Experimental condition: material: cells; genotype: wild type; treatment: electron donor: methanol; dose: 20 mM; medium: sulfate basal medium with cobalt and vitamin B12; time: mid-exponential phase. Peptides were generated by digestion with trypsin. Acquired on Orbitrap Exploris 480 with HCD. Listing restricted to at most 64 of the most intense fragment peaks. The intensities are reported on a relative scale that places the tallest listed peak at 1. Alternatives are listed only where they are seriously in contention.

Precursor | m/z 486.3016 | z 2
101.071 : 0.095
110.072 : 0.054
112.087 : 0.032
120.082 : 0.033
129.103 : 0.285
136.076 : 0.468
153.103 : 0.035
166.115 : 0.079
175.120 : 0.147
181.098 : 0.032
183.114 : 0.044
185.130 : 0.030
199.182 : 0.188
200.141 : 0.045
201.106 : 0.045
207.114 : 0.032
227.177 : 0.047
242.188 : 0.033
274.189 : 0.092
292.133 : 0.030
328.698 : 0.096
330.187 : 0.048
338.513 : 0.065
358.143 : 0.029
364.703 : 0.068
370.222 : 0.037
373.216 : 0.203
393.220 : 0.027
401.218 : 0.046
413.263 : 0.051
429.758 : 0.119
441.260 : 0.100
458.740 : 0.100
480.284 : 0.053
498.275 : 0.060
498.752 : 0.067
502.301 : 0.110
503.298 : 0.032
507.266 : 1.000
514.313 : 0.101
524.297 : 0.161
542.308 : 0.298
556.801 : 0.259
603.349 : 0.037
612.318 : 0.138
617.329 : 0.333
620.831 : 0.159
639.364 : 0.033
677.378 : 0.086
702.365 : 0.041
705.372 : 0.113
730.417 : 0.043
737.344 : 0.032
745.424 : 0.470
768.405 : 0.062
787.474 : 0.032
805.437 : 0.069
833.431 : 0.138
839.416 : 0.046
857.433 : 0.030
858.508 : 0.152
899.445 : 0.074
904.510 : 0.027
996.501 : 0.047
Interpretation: ILKDVEVR [high, 99%]
Modifications: none
Chemical formula: C43H78N12O13
Calculated monoisotopic mass: 970.5811 Da
Precursor error: +7.7 ppm
Intensity explained: 27%
Bonds covered: 6 of 7
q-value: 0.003
Protein match: Uncharacterized protein (C3Y92_17685, A0A4P6HQB5)
Location: 126-133
Specificity: one end was not made by the enzyme
Annotated peaks: {"175.120": "y1+", "274.189": "y2+", "502.301": "y4+", "617.329": "y5+", "745.424": "y6+", "373.216": "y6++", "858.508": "y7+", "429.758": "y7++", "227.177": "b2+", "364.703": "y6-NH3++", "199.182": "a2+", "112.087": "imm. R-NH3"}